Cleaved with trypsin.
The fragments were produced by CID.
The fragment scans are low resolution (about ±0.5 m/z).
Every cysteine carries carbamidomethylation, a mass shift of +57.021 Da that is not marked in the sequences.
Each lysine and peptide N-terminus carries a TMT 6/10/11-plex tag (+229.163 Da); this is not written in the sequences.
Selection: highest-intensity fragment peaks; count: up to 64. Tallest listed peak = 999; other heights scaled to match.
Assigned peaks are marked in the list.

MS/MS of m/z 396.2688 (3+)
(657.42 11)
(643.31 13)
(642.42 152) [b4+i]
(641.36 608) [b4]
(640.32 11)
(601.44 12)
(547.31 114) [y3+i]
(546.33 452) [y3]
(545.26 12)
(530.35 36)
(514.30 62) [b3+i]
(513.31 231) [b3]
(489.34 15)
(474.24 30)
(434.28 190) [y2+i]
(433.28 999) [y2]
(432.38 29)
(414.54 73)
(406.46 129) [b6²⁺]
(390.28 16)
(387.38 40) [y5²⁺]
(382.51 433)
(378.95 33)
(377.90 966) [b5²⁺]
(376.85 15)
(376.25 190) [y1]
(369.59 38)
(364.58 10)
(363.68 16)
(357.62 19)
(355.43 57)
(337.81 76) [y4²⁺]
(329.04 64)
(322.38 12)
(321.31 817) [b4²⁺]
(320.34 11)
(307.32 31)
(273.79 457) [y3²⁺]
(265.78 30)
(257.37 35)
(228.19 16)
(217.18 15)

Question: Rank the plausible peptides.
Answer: LAVQIGK
How sure: almost certain